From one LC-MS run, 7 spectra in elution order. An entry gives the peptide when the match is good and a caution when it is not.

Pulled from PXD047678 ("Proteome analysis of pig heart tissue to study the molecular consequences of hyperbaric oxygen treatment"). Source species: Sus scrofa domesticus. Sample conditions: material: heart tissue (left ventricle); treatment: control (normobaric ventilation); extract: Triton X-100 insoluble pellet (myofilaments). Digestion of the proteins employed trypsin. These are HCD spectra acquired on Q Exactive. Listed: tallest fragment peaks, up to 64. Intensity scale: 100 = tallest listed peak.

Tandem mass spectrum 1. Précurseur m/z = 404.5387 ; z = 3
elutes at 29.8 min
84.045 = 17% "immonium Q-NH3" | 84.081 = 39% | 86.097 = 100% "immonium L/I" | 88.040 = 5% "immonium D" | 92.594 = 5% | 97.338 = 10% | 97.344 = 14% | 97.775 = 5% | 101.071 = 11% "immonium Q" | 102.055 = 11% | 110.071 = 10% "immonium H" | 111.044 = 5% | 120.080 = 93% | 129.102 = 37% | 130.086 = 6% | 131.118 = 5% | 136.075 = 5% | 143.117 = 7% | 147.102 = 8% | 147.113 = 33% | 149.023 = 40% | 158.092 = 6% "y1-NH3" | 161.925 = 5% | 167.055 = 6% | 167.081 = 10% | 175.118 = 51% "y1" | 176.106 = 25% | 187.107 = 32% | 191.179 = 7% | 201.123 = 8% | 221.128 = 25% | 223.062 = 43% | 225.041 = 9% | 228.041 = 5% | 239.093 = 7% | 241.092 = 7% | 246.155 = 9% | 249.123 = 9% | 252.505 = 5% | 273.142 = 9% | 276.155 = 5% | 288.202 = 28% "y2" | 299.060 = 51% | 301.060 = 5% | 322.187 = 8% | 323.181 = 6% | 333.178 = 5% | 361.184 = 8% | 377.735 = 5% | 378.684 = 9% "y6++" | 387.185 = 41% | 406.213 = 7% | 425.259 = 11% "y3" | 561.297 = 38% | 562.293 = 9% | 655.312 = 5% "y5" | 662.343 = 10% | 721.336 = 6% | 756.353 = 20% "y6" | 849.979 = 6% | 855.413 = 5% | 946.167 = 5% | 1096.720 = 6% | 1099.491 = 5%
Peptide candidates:
  LQDVTDDHIR	75%
  anything else	25%

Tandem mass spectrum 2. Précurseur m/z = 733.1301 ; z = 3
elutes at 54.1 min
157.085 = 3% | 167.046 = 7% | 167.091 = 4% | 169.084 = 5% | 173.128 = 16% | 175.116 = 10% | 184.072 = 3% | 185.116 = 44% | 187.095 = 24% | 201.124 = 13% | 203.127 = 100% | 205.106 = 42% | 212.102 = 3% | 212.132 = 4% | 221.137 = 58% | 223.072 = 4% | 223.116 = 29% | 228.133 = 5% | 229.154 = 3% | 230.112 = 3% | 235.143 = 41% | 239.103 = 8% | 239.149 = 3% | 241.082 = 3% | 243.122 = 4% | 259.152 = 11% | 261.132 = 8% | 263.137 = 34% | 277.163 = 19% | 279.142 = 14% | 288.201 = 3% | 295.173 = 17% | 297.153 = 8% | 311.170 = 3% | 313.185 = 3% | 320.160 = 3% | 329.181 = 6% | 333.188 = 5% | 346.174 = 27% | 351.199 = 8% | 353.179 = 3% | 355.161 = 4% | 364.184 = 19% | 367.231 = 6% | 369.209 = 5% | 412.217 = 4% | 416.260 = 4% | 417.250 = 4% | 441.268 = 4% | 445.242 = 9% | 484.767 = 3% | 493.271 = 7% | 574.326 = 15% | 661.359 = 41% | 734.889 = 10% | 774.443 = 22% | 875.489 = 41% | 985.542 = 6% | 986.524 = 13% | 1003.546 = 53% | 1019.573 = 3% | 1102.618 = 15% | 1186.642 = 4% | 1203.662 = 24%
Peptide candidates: no confident match
Part of the spectrum fits: YVTVQTISGTGALR, charge 2, m/z 733.41; its peaks: 263.137 b2, 288.201 y2, 364.184 b3, 416.260 y4, 574.326 y6, 661.359 y7, 774.443 y8, 875.489 y9, 1003.546 y10, 1102.618 y11, 1203.662 y12

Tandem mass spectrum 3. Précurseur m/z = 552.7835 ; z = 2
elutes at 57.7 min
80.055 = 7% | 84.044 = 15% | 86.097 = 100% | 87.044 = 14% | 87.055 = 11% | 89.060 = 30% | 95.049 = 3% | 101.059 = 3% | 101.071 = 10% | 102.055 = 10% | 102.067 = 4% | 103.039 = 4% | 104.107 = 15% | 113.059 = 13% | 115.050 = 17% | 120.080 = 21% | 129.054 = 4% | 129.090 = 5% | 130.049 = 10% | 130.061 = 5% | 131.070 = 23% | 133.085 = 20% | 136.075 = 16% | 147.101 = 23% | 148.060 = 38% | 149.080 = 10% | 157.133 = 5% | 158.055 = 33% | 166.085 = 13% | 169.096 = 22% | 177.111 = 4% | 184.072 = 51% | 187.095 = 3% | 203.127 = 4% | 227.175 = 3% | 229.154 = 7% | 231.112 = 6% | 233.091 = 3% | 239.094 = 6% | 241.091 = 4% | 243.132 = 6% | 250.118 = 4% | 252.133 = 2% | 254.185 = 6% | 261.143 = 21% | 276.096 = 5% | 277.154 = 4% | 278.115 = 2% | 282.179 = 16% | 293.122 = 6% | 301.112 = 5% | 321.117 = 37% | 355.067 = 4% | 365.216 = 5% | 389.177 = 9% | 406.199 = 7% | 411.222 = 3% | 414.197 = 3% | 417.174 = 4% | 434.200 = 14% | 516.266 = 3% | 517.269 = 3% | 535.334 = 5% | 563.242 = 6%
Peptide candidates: no peptide assigned

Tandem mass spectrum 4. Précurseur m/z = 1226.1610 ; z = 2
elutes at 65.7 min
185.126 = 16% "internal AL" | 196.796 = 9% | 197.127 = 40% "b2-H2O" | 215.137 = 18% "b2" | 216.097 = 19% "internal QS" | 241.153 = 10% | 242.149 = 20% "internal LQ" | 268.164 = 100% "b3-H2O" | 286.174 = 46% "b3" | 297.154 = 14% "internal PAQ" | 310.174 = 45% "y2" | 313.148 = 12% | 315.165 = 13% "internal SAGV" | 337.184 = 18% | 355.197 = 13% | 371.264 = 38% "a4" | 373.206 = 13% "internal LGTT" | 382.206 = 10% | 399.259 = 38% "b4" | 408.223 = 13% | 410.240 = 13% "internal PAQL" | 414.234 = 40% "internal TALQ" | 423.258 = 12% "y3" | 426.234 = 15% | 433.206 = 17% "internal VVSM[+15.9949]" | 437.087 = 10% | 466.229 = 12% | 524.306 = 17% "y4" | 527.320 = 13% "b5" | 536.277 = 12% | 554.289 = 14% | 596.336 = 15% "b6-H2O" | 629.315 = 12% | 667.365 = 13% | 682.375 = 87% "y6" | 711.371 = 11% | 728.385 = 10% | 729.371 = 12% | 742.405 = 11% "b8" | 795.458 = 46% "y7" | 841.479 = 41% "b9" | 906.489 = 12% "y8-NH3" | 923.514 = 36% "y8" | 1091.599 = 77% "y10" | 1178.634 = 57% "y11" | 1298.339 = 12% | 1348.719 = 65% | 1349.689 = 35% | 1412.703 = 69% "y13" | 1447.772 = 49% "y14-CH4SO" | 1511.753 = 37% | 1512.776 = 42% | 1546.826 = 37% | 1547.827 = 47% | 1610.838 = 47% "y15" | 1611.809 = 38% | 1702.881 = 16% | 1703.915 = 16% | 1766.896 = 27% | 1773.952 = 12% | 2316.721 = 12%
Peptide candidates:
  ITALQSAGVVVSM[+15.9949]SPAQLGTTIYK	99%

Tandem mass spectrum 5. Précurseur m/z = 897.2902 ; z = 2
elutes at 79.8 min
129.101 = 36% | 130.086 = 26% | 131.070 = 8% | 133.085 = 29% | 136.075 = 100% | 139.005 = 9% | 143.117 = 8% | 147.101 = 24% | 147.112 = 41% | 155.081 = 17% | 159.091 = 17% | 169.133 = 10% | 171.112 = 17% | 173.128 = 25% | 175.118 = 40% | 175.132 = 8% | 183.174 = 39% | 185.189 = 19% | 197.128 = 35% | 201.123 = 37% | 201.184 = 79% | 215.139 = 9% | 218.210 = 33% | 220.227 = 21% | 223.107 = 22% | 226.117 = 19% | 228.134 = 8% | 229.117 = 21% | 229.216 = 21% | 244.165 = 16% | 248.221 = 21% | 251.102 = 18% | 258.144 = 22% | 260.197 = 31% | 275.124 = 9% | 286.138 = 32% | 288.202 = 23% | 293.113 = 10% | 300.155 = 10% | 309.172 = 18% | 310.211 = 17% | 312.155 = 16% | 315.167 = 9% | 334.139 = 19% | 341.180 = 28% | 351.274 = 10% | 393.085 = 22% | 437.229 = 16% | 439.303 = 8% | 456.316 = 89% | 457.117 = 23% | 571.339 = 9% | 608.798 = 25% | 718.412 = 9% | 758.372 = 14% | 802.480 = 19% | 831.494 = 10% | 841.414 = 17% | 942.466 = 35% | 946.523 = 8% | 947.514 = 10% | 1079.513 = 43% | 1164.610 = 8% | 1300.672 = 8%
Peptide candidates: unassigned

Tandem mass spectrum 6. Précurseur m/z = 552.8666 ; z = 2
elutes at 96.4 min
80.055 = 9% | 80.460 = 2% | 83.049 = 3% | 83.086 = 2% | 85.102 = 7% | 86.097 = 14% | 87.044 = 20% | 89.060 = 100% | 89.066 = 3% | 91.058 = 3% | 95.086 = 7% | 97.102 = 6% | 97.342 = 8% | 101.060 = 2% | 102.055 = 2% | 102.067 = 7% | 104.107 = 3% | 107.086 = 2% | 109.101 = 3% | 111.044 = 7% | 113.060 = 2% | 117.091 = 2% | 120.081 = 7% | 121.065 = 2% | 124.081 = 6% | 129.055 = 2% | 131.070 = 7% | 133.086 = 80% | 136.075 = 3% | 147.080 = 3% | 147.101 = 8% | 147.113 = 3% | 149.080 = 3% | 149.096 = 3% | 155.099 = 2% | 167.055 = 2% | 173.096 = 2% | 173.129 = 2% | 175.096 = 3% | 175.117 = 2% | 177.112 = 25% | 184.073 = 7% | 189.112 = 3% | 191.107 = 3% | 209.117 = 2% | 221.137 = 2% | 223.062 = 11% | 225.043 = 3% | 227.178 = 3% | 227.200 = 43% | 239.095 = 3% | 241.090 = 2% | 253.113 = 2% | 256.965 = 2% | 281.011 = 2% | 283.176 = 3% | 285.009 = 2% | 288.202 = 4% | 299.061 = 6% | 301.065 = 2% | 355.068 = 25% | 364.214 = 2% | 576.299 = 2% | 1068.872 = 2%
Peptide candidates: none found

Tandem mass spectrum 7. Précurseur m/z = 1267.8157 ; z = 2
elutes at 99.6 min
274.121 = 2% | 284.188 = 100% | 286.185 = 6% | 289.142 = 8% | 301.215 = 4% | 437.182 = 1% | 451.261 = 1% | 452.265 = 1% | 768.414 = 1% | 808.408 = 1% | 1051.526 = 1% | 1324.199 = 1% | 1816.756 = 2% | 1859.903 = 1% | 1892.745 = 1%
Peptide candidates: no reliable match